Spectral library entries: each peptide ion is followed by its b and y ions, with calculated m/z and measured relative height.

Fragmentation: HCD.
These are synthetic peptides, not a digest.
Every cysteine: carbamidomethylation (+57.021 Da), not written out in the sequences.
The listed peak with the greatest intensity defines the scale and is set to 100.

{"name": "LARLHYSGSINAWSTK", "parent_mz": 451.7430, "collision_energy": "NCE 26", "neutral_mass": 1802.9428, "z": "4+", "ms2": [[147.113,18.0,"y1"],[248.160,16.0,"y2"],[261.140,5.0,"y4 2+"],[296.190,7.0,"b5 2+"],[296.658,2.0,"y5 2+"],[329.179,9.0,"b9 3+"],[335.193,82.0,"y3"],[353.680,5.0,"y6 2+"],[377.722,15.0,"b6 2+"],[421.238,12.0,"b7 2+"],[428.567,1.0,"b12 3+"],[449.748,18.0,"b8 2+"],[493.264,100.0,"b9 2+"],[521.272,52.0,"y4"],[549.806,21.0,"b10 2+"],[553.286,1.0,"b15 3+"],[591.373,20.0,"b5"],[592.309,39.0,"y5"],[606.828,51.0,"b11 2+"],[642.346,24.0,"b12 2+"],[706.352,20.0,"y6"],[754.436,5.0,"b6"],[985.521,7.0,"b9"]]}

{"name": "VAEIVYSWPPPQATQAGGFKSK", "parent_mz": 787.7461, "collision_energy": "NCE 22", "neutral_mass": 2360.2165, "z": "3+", "ms2": [[171.113,5.0,"b2"],[300.155,12.5,"b3"],[413.239,17.5,"b4"],[512.308,15.0,"b5"],[658.852,5.0,"y13 2+"],[675.371,5.0,"b6"],[707.378,100.0,"y14 2+"],[762.403,5.0,"b7"],[800.418,25.0,"y15 2+"],[843.934,27.5,"y16 2+"],[925.465,55.0,"y17 2+"],[948.483,5.0,"b8"],[974.999,30.0,"y18 2+"],[1031.542,7.5,"y19 2+"]]}

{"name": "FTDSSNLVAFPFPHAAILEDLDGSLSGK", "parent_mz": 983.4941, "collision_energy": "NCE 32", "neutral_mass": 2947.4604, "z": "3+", "ms2": [[147.113,11.0,"y1"],[204.134,27.0,"y2"],[249.123,34.0,"b2"],[291.166,61.0,"y3"],[364.150,8.0,"b3"],[404.250,20.0,"y4"],[451.182,7.0,"b4"],[491.282,16.0,"y5"],[538.214,3.0,"b5"],[548.304,71.0,"y6"],[652.257,13.0,"b6"],[663.331,22.0,"y7"],[763.396,25.0,"y15 2+"],[765.341,13.0,"b7"],[776.415,29.0,"y8"],[811.923,100.0,"y16 2+"],[816.396,3.0,"b15 2+"],[864.410,5.0,"b8"],[885.457,7.0,"y17 2+"],[891.442,24.0,"y9"],[933.983,80.0,"y18 2+"],[935.447,5.0,"b9"],[1007.518,48.0,"y19 2+"],[1020.484,30.0,"y10"],[1043.036,33.0,"y20 2+"],[1092.570,39.0,"y21 2+"],[1133.568,46.0,"y11"],[1149.112,12.0,"y22 2+"],[1246.652,24.0,"y12"],[1249.650,3.0,"y24 2+"],[1317.690,42.0,"y13"],[1350.679,5.0,"y26 2+"],[1388.727,42.0,"y14"],[1401.685,3.0,"b27 2+"],[1525.786,13.0,"y15"],[1622.838,40.0,"y16"],[1769.907,6.0,"y17"],[1866.960,22.0,"y18"]]}

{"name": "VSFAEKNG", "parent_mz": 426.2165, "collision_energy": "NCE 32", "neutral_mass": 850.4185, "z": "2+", "ms2": [[187.108,71.0,"b2"],[190.082,13.0,"y2"],[318.177,100.0,"y3"],[333.166,11.0,"y6 2+"],[447.220,57.0,"y4"],[518.257,90.0,"y5"],[665.325,58.0,"y6"],[752.357,60.0,"y7"]]}

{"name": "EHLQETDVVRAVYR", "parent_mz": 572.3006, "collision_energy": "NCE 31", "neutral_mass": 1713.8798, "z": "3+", "ms2": [[175.119,6.3,"y1"],[267.109,35.4,"b2"],[380.193,11.4,"b3"],[431.767,24.0,"y7 2+"],[489.280,2.5,"y8 2+"],[508.288,1.3,"y4"],[539.804,13.9,"y9 2+"],[604.325,26.6,"y10 2+"],[668.354,65.8,"y11 2+"],[724.896,100.0,"y12 2+"]]}

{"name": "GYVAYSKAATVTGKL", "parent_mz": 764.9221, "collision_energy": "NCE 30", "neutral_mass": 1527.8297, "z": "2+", "ms2": [[132.102,4.0,"y1"],[221.092,89.0,"b2"],[260.197,29.0,"y2"],[317.218,34.0,"y3"],[320.160,100.0,"b3"],[391.198,57.0,"b4"],[418.266,35.0,"y4"],[488.295,6.0,"y10 2+"],[517.334,9.0,"y5"],[554.261,14.0,"b5"],[569.827,11.0,"y11 2+"],[605.346,24.0,"y12 2+"],[618.382,12.0,"y6"],[654.880,29.0,"y13 2+"],[689.419,15.0,"y7"],[760.456,23.0,"y8"],[840.425,14.0,"b8"],[888.551,18.0,"y9"],[911.462,13.0,"b9"],[975.583,54.0,"y10"],[1012.510,7.0,"b10"],[1111.578,13.0,"b11"],[1138.647,42.0,"y11"],[1209.684,40.0,"y12"],[1212.626,9.0,"b12"]]}

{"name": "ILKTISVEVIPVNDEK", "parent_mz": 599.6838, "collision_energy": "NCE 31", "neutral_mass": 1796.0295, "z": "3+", "ms2": [[227.175,3.0,"b2"],[276.155,6.0,"y2"],[351.177,19.0,"y6 2+"],[391.182,2.0,"y3"],[407.719,3.0,"y7 2+"],[442.776,8.0,"b8 2+"],[456.318,2.0,"b4"],[492.310,2.0,"b9 2+"],[505.225,12.0,"y4"],[569.402,2.0,"b5"],[604.294,5.0,"y5"],[656.434,3.0,"b6"],[701.346,100.0,"y6"],[755.503,4.0,"b7"],[814.430,11.0,"y7"],[884.545,23.0,"b8"],[913.499,4.0,"y8"],[983.614,18.0,"b9"],[1042.542,2.0,"y9"]]}